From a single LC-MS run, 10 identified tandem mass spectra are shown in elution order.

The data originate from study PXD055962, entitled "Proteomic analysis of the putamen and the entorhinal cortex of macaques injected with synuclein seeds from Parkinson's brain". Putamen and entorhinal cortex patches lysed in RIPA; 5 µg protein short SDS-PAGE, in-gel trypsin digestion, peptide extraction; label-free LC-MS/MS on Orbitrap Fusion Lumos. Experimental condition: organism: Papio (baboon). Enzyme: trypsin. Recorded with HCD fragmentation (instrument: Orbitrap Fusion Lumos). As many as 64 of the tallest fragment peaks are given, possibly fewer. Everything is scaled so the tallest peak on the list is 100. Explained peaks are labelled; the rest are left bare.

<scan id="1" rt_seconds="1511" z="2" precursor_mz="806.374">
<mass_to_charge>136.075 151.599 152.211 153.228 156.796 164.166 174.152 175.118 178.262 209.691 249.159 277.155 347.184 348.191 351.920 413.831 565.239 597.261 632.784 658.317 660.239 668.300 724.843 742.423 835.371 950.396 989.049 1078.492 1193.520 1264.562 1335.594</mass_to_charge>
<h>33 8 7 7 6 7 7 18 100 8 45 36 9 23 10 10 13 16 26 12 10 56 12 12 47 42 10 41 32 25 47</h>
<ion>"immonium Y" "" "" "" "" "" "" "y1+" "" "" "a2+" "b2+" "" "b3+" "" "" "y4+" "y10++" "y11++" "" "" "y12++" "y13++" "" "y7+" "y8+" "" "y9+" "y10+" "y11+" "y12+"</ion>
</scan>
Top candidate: YLAADKDGNVTC(+57.02)ER (high)
Mods: carbamidomethylation on C12

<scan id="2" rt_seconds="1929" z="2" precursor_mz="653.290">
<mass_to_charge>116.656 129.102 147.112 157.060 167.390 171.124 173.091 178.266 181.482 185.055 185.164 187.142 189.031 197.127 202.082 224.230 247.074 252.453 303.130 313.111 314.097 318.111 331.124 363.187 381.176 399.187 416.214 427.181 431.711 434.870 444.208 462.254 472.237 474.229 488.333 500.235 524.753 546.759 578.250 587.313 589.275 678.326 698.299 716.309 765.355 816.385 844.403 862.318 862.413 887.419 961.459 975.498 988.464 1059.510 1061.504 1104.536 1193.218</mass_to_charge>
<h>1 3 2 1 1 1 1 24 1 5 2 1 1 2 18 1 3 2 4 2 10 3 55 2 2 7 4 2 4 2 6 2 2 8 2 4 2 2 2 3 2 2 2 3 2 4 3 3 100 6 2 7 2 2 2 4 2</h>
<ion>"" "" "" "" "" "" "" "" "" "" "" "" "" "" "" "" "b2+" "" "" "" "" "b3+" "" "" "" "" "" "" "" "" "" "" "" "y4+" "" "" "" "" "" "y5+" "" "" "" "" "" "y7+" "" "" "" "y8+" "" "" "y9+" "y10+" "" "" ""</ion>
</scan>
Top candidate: MDATANDIPSDR (fairly high)
Mods: none
Probable co-eluting peptide: SNEIPSTDVTDK (2+), giving 147.112 y1+, 202.082 b2+, 331.124 b3+, 363.187 y3+, 444.208 b4+, 462.254 y4+, 678.326 y6+, 765.355 y7+, 862.413 y8+, 975.498 y9+, 1104.536 y10+

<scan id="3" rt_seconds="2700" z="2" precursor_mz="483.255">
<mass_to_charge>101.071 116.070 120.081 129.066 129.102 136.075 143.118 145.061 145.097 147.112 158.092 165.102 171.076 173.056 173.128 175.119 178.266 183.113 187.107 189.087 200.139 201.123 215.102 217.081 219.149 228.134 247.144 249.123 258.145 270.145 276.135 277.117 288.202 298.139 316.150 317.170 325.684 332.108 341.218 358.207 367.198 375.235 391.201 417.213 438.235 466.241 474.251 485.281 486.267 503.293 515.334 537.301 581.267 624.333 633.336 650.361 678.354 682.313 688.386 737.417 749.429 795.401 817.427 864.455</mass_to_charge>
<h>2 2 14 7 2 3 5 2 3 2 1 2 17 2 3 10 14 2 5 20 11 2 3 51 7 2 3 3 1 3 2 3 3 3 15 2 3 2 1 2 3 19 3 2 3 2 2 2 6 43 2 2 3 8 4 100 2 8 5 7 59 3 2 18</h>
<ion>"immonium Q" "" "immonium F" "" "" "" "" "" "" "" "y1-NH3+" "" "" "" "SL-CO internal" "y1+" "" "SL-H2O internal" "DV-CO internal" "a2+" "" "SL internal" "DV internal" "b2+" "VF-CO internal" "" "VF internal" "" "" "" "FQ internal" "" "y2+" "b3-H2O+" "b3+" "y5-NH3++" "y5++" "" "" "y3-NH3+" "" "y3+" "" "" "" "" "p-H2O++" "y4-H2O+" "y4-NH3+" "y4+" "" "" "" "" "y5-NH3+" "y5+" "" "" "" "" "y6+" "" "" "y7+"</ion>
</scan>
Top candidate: TDVFQSLR (high)
Mods: none

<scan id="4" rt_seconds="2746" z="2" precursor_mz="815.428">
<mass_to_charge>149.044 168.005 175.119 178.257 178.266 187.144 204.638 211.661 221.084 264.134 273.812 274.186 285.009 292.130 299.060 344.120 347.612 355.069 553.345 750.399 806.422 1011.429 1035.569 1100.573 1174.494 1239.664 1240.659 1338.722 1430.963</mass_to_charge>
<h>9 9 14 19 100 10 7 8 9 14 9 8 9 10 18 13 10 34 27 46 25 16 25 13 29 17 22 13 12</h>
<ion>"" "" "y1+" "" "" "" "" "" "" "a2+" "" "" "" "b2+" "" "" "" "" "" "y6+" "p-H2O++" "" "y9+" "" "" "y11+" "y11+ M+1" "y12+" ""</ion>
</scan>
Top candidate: QYVGFATLPNQVHR (fairly high)
Mods: none

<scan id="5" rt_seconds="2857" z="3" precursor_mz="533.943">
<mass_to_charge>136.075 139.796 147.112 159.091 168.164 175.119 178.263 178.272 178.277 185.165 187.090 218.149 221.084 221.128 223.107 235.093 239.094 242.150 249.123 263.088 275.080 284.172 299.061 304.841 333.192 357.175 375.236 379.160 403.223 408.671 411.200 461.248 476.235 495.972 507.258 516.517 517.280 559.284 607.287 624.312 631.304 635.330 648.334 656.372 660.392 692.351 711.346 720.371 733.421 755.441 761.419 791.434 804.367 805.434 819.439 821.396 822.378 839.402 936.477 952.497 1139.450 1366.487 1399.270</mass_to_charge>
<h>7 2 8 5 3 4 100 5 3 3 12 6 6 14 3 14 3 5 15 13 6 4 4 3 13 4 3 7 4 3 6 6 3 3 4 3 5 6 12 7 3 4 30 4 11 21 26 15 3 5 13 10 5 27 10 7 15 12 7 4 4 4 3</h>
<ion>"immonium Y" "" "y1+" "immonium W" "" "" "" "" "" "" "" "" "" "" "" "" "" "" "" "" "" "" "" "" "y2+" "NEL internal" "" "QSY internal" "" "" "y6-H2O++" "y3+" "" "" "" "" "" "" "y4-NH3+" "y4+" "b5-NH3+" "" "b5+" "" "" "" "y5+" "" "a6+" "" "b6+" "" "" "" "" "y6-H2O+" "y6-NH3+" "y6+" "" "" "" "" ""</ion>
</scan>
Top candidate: KYNELLQSYQWK (high)
Mods: none

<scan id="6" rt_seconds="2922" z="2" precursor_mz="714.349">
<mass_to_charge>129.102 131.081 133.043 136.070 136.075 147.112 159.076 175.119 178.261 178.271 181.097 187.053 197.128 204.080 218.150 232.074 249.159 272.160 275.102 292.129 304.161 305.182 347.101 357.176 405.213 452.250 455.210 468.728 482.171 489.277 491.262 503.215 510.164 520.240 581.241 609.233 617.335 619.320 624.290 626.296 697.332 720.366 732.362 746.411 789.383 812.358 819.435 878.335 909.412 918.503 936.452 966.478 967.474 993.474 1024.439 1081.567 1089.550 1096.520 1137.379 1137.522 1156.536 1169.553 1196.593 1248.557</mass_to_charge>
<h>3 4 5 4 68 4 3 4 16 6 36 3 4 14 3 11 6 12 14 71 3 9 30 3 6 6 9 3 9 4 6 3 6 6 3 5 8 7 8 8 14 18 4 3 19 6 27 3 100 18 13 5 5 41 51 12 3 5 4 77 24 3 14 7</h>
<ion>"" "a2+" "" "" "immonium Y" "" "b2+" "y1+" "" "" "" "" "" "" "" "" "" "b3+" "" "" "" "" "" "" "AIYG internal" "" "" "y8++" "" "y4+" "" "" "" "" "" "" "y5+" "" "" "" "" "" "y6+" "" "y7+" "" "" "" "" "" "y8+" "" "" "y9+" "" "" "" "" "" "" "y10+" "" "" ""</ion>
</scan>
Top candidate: SAIYGFGDQSNLR (high)
Mods: none

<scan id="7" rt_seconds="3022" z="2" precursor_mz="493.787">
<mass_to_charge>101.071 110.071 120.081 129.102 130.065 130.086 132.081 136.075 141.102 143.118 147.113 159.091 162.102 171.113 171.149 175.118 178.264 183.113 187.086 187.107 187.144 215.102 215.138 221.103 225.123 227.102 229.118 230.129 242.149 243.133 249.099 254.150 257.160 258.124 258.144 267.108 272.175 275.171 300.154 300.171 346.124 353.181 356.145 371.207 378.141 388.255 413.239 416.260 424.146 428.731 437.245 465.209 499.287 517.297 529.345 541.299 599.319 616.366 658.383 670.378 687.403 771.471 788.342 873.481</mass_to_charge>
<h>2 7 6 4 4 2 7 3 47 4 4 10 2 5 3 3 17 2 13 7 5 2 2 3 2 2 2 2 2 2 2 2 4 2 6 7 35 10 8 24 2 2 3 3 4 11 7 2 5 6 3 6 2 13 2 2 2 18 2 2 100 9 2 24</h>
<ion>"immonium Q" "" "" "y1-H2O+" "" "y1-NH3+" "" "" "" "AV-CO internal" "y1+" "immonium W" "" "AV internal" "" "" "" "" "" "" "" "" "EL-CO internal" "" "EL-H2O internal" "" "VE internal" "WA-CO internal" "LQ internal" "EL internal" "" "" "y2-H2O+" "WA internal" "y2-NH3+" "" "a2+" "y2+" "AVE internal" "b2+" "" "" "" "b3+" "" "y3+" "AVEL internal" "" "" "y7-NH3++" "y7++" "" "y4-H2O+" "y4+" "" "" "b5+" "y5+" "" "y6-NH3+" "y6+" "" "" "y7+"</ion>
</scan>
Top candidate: LWAVELQK (high)
Mods: none

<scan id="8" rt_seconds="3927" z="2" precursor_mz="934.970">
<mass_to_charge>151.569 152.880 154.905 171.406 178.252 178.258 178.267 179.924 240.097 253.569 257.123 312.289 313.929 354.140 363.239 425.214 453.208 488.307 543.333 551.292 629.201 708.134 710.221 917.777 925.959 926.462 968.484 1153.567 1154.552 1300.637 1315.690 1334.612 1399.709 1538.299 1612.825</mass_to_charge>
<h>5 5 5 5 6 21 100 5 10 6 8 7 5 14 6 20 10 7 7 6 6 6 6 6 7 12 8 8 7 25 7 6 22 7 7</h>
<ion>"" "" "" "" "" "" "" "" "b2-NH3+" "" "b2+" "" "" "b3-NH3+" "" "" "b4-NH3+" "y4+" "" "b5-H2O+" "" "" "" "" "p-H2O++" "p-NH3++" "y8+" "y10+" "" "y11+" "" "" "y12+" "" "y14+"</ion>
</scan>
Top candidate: QQNVVFNAETYSDLIK (fairly high)
Mods: none

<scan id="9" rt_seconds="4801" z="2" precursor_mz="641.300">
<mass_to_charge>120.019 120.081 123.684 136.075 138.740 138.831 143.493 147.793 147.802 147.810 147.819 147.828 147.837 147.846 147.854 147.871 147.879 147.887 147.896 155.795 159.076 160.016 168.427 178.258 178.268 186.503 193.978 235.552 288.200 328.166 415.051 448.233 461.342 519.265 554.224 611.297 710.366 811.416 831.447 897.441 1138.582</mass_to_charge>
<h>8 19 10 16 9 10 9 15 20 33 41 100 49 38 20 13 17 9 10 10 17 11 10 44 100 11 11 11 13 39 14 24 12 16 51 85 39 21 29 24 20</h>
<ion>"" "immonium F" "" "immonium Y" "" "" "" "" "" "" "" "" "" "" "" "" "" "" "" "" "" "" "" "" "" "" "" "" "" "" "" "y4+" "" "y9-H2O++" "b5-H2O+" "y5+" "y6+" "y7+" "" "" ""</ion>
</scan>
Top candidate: (-17.03)-QDPFTVYMAAR (fairly high)
Mods: cyclisation to pyroglutamate on the N-terminus

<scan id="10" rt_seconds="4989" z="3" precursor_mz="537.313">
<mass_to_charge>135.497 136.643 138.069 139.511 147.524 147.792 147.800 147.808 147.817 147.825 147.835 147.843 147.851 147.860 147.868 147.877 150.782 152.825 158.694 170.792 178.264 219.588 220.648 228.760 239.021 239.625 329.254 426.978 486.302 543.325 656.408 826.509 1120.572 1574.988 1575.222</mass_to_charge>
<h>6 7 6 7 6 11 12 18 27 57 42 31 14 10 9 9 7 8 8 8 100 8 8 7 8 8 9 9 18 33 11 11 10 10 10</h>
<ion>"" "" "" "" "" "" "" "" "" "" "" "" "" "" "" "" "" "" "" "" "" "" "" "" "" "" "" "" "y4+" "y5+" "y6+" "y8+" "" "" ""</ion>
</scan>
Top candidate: SDGGAVLALGLLGPITR (fairly high)
Mods: none